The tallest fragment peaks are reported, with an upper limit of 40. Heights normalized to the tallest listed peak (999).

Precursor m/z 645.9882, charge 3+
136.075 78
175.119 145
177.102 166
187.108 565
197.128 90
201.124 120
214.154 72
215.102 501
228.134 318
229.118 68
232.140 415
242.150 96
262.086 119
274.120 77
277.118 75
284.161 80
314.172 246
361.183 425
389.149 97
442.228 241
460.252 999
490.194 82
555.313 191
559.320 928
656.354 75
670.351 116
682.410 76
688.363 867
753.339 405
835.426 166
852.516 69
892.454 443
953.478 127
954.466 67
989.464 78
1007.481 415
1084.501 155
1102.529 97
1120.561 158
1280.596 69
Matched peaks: {"175.119": "y1", "187.108": "a2", "201.124": "int(LD-CO)", "214.154": "int(QI-CO)", "215.102": "b2", "228.134": "int(VQ)", "229.118": "int(LD)", "232.140": "y2", "242.150": "int(QI)", "262.086": "int(TC[+57.0215])", "274.120": "int(C[+57.0215]L)", "277.118": "int(FE)", "314.172": "b3", "361.183": "y3", "389.149": "int(C[+57.0215]LD)", "442.228": "b4", "460.252": "y4", "490.194": "int(TC[+57.0215]LD)", "555.313": "b5", "559.320": "y5", "670.351": "y6-H2O", "688.363": "y6", "835.426": "y7", "892.454": "y8", "989.464": "y9-H2O", "1007.481": "y9", "1084.501": "b10-NH3", "1120.561": "y10", "1280.596": "y11"}
Possible identities:
1. DVVQITC[+57.0215]LDGFEVVEGR, 0.99
Elemental formula: C83H134N22O29S
Monoisotopic mass: 1934.9408 Da
Precursor mass error: +1.0 ppm
Share of listed intensity explained: 86%
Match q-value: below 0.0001
Protein: Complement C1s subcomponent (C1S, P09871)
Position in protein: 315-331
Species: Homo sapiens
Precursor neutral mass: 1934.943 Da
Order not shown by the fragments: D1-V2

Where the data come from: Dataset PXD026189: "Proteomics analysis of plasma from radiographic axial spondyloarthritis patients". Taxonomy: Homo sapiens. Plasma depleted of six abundant proteins (Hu6 affinity cartridge), short SDS-PAGE migration, single band excised, trypsin digestion, label-free LC-MS/MS on Q Exactive HF. The sample: material: depleted plasma; treatment: adalimumab; clinical group: axial spondyloarthritis, non-responder. The sample was digested using trypsin. Mass spectrometer used: Q Exactive HF.